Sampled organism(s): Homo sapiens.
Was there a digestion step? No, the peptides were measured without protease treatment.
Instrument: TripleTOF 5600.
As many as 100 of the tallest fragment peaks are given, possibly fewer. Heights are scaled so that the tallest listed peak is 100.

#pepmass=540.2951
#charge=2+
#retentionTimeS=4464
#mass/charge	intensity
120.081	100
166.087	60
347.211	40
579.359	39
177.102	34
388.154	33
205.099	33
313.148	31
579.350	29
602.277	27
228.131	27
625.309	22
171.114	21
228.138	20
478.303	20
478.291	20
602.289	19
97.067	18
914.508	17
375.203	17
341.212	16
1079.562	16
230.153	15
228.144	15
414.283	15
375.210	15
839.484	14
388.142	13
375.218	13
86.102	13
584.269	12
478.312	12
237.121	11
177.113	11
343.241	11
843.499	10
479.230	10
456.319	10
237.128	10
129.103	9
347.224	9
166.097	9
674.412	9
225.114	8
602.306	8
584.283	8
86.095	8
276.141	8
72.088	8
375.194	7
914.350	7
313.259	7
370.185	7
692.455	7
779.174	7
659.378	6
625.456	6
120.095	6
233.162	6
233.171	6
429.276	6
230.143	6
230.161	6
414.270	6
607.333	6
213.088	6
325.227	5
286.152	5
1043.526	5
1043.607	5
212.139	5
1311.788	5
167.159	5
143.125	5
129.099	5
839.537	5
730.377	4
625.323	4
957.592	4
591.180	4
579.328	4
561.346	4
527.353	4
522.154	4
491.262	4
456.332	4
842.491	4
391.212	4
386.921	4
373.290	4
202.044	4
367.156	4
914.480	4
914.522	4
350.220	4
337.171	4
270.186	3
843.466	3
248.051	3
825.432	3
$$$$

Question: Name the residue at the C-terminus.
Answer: Residue: phenylalanine (F).

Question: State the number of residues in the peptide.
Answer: Its length is 9 residues.

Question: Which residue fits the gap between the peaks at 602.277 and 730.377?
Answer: The distance between the peaks is 128.100, which fits the residue mass of lysine (K), 128.095.

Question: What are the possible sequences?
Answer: (-17.03)-QEFLTKLAF 99%

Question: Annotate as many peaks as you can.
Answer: [(120.08, "F immonium"), (166.09, "y1"), (388.15, "b3"), (579.35, "y5"), (602.28, "b5"), (478.30, "y4"), (914.51, "b8"), (584.27, "b5-H2O"), (237.12, "y2"), (456.32, "internal LTKL"), (674.41, "y6-H2O"), (86.10, "L/I immonium"), (414.27, "internal TKLA"), (213.09, "a2"), (730.38, "b6"), (561.35, "y5-H2O"), (843.47, "b7")]

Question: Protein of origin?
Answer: Centromere protein F (CENPF, P49454), residues 1083 to 1091.

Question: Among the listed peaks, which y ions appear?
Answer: y1, y2, y4 and y5.

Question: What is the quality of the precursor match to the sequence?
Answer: Compared with the calculated m/z (540.2922), the error amounts to +5.3 ppm.